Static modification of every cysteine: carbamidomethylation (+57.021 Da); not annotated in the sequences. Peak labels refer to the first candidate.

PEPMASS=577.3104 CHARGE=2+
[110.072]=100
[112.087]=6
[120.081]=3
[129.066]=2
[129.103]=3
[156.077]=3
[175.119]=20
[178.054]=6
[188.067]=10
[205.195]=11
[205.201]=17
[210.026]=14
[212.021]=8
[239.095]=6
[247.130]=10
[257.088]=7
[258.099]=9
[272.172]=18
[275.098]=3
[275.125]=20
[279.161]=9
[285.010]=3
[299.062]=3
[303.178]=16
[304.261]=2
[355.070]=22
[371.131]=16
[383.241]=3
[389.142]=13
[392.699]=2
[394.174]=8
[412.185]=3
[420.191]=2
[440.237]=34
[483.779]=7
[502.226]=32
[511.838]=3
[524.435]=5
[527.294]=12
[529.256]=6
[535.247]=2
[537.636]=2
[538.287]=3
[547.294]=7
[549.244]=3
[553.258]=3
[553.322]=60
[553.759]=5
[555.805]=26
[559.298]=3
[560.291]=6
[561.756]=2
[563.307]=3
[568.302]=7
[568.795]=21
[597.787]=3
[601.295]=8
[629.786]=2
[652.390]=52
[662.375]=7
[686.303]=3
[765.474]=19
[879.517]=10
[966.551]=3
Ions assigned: 175.119 [y1]; 303.178 [y2]; 440.237 [y3]; 553.322 [y4]; 652.390 [y5]; 765.474 [y6]; 383.241 [y6++]; 879.517 [y7]; 966.551 [y8]; 483.779 [y8++]; 527.294 [y9++]; 188.067 [b2]; 275.098 [b3]; 389.142 [b4]; 502.226 [b5]; 601.295 [b6]; 257.088 [b3-H2O]; 371.131 [b4-H2O]; 568.302 [p-H2O++]; 568.795 [p-NH3++]; 110.072 [immonium H]; 112.087 [immonium R-NH3]
Proposed sequence: [Carbamyl]-GSSNLVLHQR [0.99]
Mods: carbamylation on the N-terminus
Monoisotopic mass: 1152.6000 Da
Error: +5.4 ppm
Bonds covered: 9 of 9
Protein match: Zinc finger protein 594 (ZNF594, Q96JF6)
Location: 222-231
Protein's organism: Homo sapiens

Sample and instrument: Origin (species): Homo sapiens. The protein sample was treated with trypsin for digestion. Fragmentation = HCD.